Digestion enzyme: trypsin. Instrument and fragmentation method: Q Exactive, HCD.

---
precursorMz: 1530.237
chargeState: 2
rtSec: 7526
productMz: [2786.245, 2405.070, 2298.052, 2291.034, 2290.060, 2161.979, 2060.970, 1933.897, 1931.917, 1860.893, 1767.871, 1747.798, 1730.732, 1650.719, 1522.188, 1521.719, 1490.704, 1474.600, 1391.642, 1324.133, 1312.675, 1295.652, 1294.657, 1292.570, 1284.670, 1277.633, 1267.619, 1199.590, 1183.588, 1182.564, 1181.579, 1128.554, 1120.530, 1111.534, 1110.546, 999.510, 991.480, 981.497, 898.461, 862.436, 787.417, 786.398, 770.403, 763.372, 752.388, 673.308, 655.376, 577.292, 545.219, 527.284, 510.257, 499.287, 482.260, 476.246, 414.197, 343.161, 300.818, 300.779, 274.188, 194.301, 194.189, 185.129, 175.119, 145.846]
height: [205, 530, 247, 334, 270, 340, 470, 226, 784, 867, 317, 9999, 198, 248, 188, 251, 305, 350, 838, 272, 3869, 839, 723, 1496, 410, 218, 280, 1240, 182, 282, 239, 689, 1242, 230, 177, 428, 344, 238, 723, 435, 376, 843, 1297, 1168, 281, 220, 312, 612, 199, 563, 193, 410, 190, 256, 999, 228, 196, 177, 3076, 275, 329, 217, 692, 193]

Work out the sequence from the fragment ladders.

With a charge of 2+, the precursor at m/z 1530.237 amounts to 3058.459 Da as a neutral molecule.

The y series goes from the C-terminus, and its starting value is water plus a proton (19.018):
y1 175.119: +156.101 = R
y2 274.188: +99.069 = V
y4 476.246: +202.058 = a gap that could be A + M, or D + S
y5 577.292: +101.046 = T
y6 763.372: +186.080 = W
y7 862.436: +99.064 = V
y8 991.480: +129.044 = E
y9 1120.530: +129.050 = E
y11 1292.570: +172.040 = a gap that could be D + G
y12 1391.642: +99.072 = V
y13 1490.704: +99.062 = V
y14 1650.719: +160.015 = C(+57.02)
y(n) 2161.979: +511.260 = an unresolved gap
y(n) 2405.070: +243.091 = a gap that could be D + Q, or E + N, or G + W
MH+ minus the last y ion: 654.40 = an unresolved gap

b-ion series, N-terminus onward, starting at 1.007 (a proton):
b2 185.129: +184.122 = a gap that could be A + L/I
b4 414.197: +229.068 = a gap that could be D + N
b5 527.284: +113.087 = L/I
b6 655.376: +128.092 = K
b7 770.403: +115.027 = D
b8 898.461: +128.058 = Q
b9 999.510: +101.049 = T
b10 1128.554: +129.044 = E
b11 1199.590: +71.036 = A
b12 1312.675: +113.085 = L/I

From b 1312.675, y 1650.719 and the neutral mass: 97.08 = P

What the steps support is <gap 184.122><gap 229.068>LKDQTEALPC[+57.0215]VV<gap 172.040>EEVWT<gap 202.058>VR; they leave the rest open. Read L as L or I.

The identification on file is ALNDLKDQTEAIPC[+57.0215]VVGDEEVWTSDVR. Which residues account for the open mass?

AL accounts for the 184.122 gap (calc. 184.121).
ND accounts for the 229.068 gap (calc. 229.070).
GD accounts for the 172.040 gap (calc. 172.048).
SD accounts for the 202.058 gap (calc. 202.059).
Whole peptide: calculated 3058.455 Da, measured 3058.459.

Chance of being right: 99%
Peaks accounted for:
y1	175.119
b2	185.129
y2	274.188
LND internal	343.161
b4	414.197
y4	476.246
a5	499.287
b5-NH3	510.257
b5	527.284
y5	577.292
b6	655.376
b7-H2O	752.388
y6	763.372
b7	770.403
y7	862.436
b8	898.461
b9-H2O	981.497
y8	991.480
b9	999.510
b10-H2O	1110.546
b10-NH3	1111.534
y9	1120.530
b10	1128.554
b11-H2O	1181.579
b11-NH3	1182.564
b11	1199.590
a12	1284.670
y11	1292.570
b12-H2O	1294.657
b12-NH3	1295.652
b12	1312.675
y12	1391.642
y13	1490.704
prec-NH3++	1521.719
y14	1650.719
y15	1747.798
b16	1767.871
y16	1860.893
y17	1931.917
y18	2060.970
y19	2161.979
y20	2290.060
y21	2405.070
b25	2786.245